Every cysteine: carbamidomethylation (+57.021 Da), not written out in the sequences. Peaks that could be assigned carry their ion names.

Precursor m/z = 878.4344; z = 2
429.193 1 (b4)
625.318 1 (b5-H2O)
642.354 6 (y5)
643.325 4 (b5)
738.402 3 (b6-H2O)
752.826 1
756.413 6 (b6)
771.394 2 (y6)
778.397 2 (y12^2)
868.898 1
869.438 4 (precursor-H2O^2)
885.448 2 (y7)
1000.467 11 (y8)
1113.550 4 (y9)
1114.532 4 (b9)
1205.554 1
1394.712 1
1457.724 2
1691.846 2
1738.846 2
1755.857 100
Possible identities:
1. EAVEK[+86.0368]LDNEPEIQR, probability 0.90
PTMs: hydroxyisobutyrylation on K5 | Calculated mass: 1754.8687 Da | Matched intensity: 31% | From protein: Peroxisomal acyl-coenzyme A oxidase 2 (Acox2, Q9QXD1) | Residues: 557-570 | Organism: Mus musculus | Neutral mass: 1754.854 Da | Residues the ladder does not order: E1-A2, V3-E4, P10-R14

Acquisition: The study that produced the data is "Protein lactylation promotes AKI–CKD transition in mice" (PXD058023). Species sampled: Mus musculus. Conditions of this sample: material: kidney. The protease used was trypsin. Acquisition was done on timsTOF Pro. Processing: isotope clusters collapsed and converted to charge 1; other peaks left as measured.